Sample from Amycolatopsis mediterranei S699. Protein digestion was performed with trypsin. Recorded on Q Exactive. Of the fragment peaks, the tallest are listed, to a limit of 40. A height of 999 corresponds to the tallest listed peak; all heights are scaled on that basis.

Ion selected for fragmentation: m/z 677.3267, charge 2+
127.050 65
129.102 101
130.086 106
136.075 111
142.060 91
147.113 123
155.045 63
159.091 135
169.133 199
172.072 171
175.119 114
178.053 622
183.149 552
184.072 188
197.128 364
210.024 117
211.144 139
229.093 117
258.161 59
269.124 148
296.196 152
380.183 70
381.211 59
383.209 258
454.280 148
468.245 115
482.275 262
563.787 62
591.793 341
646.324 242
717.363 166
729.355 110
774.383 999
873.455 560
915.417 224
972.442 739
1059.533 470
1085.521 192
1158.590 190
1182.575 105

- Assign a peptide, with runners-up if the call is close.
  GNPLGE[Carbamidomethyl]NFSYAK
Certainty: 0.90
Close rivals: none in contention

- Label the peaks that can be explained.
  y_1 = 147.113, y_3 = 381.211, y_4 = 468.245, y_6 = 729.355, y_7 = 915.417, y_8 = 972.442, y_9 = 1085.521, y_10 = 1182.575, y_10^2 = 591.793, b_2 = 172.072, b_3 = 269.124, y_1-H2O = 129.102, y_1-NH3 = 130.086, b_2-NH3 = 155.045, imm(Y) = 136.075

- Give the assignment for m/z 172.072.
  The peak at m/z 172.072 is the ion b_2, which here means the first 2 residues (GN), charge 1+.